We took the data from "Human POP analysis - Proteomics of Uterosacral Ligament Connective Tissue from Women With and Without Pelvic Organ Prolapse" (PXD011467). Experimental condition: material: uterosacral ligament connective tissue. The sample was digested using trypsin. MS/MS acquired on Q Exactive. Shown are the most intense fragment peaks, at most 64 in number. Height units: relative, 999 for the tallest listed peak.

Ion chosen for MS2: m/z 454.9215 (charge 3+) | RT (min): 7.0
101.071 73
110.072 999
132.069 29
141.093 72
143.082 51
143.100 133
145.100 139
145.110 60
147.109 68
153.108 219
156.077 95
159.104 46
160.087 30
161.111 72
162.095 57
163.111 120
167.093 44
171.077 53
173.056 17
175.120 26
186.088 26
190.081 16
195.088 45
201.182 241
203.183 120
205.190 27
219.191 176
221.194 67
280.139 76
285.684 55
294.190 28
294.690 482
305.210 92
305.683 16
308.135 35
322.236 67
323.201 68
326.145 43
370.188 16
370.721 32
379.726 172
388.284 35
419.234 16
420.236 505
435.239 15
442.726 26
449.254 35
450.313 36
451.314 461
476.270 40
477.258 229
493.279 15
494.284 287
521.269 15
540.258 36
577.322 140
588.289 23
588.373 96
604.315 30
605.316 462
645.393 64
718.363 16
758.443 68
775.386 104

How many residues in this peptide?
The peptide is 7 residues long.

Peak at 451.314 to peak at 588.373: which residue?
Gap 137.059: histidine (H), residue mass 137.059.

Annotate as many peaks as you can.
y1 +K(+304.21) 451.314, y2 +H 588.373, y2^2 294.690, y3 +G 645.393, y3^2 323.201, y4 +P(+15.99) 758.443, y4^2 379.726, b1 +(+304.21)-D 420.236, b2 +G 477.258, b3 +Q 605.316, b4 +P(+15.99) 718.363, b5 +G 775.386, y5-17^2 435.239, b3-17 588.289, a3 577.322, int. P(+15.99)G-28 143.082, int. GH-28 167.093, int. P(+15.99)G 171.077, int. GQ 186.088, int. GH 195.088, int. P(+15.99)GH 308.135, imm Q 101.071, imm H 110.072, tag ion 305.210

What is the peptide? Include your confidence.
1. (+304.21)-DGQP(+15.99)GHK(+304.21), strong

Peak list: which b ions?
b1, b2, b3, b4 and b5.

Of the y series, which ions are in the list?
y1, y2, y3 and y4.

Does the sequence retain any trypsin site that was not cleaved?
None present.

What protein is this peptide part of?
Collagen alpha-2(I) chain (COL1A2, P08123), residues 939 to 945.